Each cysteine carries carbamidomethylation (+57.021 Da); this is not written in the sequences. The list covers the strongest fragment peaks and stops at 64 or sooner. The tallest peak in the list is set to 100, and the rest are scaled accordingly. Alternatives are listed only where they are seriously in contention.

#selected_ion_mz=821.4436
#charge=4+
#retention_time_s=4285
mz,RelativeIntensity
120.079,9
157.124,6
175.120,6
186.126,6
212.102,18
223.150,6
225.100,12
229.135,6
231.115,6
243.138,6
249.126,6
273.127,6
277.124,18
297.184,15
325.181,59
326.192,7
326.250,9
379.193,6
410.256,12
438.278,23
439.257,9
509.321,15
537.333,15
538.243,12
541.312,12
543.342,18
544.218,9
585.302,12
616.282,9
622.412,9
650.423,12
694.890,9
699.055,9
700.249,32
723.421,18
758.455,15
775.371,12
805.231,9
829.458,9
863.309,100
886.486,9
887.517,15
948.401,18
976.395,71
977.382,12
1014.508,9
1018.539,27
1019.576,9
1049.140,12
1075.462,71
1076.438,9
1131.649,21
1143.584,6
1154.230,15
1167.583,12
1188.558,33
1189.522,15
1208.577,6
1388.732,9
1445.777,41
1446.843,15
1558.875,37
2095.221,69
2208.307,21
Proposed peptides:
1. SHGSESDYIVLPNILVLGGSILMESKPVSLK (99%)
Mass error: -3.9 ppm | Observed mass: 3281.745 Da | Order not shown by the fragments: S1-H2, G3-D7, P12-L15, G19-I21, S25-K26, P27-K31
Interpreted peaks: PN internal (212.102), b2 (225.100), LPN internal (325.181), PNILV internal (537.333), b10++ (538.243), y5 (543.342), PNILVL internal (650.423), y13++ (694.890), y20+++ (699.055), b7 (700.249), y14++ (723.421), y7 (758.455), y16++ (829.458), b8 (863.309), y8 (887.517), a9 (948.401), b9 (976.395), b9 isotope (977.382), y9 (1018.539), b10 (1075.462), y10 (1131.649), y22++ (1154.230), b11 (1188.558), y13 (1388.732), y14 (1445.777), y15 (1558.875), y20 (2095.221), y21 (2208.307)

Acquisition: Digestion enzyme: trypsin.